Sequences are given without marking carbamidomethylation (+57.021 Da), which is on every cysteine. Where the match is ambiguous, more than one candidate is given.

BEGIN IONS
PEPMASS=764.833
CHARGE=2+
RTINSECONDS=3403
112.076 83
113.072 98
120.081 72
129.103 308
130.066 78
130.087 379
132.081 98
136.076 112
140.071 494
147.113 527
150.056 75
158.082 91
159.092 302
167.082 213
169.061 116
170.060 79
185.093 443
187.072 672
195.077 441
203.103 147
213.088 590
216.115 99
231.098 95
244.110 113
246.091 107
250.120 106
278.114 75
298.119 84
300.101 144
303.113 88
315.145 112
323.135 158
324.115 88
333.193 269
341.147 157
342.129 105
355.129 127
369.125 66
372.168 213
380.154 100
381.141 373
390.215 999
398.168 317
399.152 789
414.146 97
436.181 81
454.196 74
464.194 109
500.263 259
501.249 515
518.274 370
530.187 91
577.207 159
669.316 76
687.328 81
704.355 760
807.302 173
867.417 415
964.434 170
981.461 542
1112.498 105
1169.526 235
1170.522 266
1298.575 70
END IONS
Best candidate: ETQ[Deamidated]GMNYWQGWK [50%] or ETQGMNYWQGWK as its M+1 isotope [45%]
The 1 Da shift has two readings: isotope or deamidation.
Observed mass: 1527.651 Da
Peak identities under the best match:
| m/z | ion |
|---|---|
| 129.103 | y(1)-H2O |
| 130.087 | y(1)-NH3 |
| 136.076 | immonium Y |
| 147.113 | y(1) |
| 159.092 | immonium W |
| 187.072 | internal Q[Deamidated]G |
| 203.103 | a(2) |
| 213.088 | b(2)-H2O |
| 216.115 | internal GW-CO |
| 231.098 | b(2) |
| 244.110 | internal GW |
| 246.091 | internal MN |
| 250.120 | internal NY-CO |
| 278.114 | internal NY |
| 303.113 | internal GMN |
| 315.145 | internal WQ |
| 333.193 | y(2) |
| 342.129 | b(3)-H2O |
| 372.168 | internal WQG |
| 390.215 | y(3) |
| 399.152 | b(4)-H2O |
| 464.194 | internal NYW |
| 500.263 | y(4)-H2O |
| 501.249 | y(4)-NH3 |
| 518.274 | y(4) |
| 687.328 | y(5)-NH3 |
| 704.355 | y(5) |
| 807.302 | b(7)-H2O |
| 867.417 | y(6) |
| 964.434 | y(7)-NH3 |
| 981.461 | y(7) |
| 1112.498 | y(8) |
| 1169.526 | y(9) |
| 1170.522 | y(9) isotope |
| 1298.575 | y(10) |

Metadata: Sample source (organism): Homo sapiens. Cleavage enzyme: trypsin. Spectra were acquired by HCD fragmentation.